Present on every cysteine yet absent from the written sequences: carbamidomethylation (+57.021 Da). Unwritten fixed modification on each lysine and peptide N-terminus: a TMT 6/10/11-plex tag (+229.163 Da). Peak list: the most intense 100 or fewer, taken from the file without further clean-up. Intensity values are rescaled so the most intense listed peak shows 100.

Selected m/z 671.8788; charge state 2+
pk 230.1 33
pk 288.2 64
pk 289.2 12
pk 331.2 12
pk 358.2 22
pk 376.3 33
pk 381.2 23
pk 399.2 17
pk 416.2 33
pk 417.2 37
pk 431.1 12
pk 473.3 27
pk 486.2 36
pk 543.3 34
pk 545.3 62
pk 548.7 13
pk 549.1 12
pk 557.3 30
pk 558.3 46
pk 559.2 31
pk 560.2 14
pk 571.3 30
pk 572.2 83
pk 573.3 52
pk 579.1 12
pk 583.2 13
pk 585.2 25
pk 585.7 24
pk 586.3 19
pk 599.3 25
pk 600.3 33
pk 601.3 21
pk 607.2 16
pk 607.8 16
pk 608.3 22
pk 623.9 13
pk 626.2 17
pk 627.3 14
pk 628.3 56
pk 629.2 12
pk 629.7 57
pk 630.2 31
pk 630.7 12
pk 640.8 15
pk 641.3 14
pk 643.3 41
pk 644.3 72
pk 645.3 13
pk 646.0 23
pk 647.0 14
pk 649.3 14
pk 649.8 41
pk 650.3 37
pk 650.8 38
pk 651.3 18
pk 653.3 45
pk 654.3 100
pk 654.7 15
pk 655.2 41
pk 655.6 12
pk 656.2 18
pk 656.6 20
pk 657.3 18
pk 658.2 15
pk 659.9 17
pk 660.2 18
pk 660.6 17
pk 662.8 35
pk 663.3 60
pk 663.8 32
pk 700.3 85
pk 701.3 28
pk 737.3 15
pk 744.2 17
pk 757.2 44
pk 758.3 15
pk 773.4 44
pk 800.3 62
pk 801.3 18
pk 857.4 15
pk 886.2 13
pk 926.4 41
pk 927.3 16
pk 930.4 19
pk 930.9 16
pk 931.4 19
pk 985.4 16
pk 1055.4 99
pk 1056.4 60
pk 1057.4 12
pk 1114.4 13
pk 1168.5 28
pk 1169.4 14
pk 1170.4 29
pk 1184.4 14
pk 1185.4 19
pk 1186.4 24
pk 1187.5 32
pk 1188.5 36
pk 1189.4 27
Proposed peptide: GAQLTPEELR - 99%
PTMs: only the fixed ones
Chemical formula: C55[13C]4H100N15[15N]O19
Precursor error: -1.8 ppm
Explained intensity: 24%
Cleavages seen: 7 of 9
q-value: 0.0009
Observed mass: 1341.743 Da
Residues whose order the peaks leave open: G1-A2, P6-E7
Fragment ions:
288.2  y2
358.2  b2
399.2  y3-H2O
417.2  y3
486.2  b3
571.3  a4
599.3  b4
626.2  y5-NH3
643.3  y5
662.8  precursor-H2O++
700.3  b5
701.3  b5 M+1
744.2  y6
857.4  y7
926.4  b7
927.3  b7 M+1
985.4  y8
1055.4  b8
1168.5  b9
1169.4  b9 M+1

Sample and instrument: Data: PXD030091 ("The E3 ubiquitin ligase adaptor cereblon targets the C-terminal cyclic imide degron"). The study covers Homo sapiens and Bos taurus. Conditions of this sample: strain: MM.1S; material: cells. The sample was digested using trypsin. The fragmentation method was CID, and the measurements were made on Orbitrap Fusion Lumos. Fragment masses are of low resolution, good to about 0.5 m/z.